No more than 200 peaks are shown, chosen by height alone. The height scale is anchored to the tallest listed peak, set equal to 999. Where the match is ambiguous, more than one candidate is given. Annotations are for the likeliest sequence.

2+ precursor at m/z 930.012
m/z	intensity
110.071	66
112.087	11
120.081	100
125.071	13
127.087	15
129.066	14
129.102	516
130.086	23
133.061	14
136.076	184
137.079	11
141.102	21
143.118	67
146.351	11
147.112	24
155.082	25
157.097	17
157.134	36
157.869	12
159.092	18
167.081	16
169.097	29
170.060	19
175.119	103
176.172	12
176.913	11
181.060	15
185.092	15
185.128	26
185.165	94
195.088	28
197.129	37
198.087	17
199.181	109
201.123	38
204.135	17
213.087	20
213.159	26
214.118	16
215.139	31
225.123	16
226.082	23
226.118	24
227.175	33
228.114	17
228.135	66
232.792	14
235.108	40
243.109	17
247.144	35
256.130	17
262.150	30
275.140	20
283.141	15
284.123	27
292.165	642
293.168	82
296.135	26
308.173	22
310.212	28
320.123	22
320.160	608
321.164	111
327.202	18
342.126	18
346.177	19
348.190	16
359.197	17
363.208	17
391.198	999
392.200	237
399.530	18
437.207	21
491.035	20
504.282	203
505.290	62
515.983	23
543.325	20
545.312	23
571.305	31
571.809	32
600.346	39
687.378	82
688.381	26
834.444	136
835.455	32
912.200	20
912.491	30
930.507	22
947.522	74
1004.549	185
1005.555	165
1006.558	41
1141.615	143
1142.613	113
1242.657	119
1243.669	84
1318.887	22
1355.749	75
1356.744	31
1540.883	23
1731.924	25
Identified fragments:
m/z 175.12: y1
m/z 262.15: y2
m/z 543.33: y5
m/z 600.35: y6
m/z 687.38: y7
m/z 834.44: y8
m/z 947.52: y9
m/z 1004.55: y10
m/z 1141.62: y11
m/z 571.31: y11^2+
m/z 1242.66: y12
m/z 1355.75: y13
m/z 157.10: b1
m/z 320.16: b2
m/z 391.20: b3
m/z 504.28: b4
m/z 912.49: b8
m/z 129.10: a1
m/z 292.17: a2
m/z 363.21: a3
m/z 127.09: int. GP-CO
m/z 141.10: int. PA-CO
m/z 155.08: int. GP
m/z 157.13: int. AI-CO
m/z 169.10: int. PA
m/z 185.13: int. AI
m/z 195.09: int. HG
m/z 197.13: int. LT-H2O
m/z 199.18: int. IL-CO
m/z 201.12: int. IS
m/z 215.14: int. LT
m/z 226.12: int. GPA
m/z 227.18: int. IL
m/z 235.11: int. YA
m/z 296.14: int. THG
m/z 308.17: int. HGI
m/z 348.19: int. YAI
m/z 110.07: immonium H
m/z 112.09: immonium R-NH3
m/z 120.08: immonium F
m/z 136.08: immonium Y
m/z 137.08: immonium Y M+1
m/z 293.17: a2 M+1
m/z 321.16: b2 M+1
m/z 392.20: b3 M+1
m/z 505.29: b4 M+1
m/z 571.81: y11^2+ M+1
m/z 688.38: y7 M+1
m/z 835.46: y8 M+1
m/z 1005.56: y10 M+1
m/z 1006.56: y10 M+2
m/z 1142.61: y11 M+1
m/z 1243.67: y12 M+1
m/z 1356.74: y13 M+1
Candidate peptides:
- [Carbamidomethyl]-VYAILTHGIFSGPAISR: 90%
Modified residues: carbamidomethylation on the N-terminus
Theoretical neutral mass: 1858.0101 Da
Intensity explained: 85%
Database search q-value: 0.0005
Measured neutral mass: 1858.009 Da
Stretches of unproven order: P13-I15

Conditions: Biological source: Homo sapiens. Enzyme used for proteolysis: trypsin. Fragmentation was carried out by HCD, with Q Exactive as the instrument.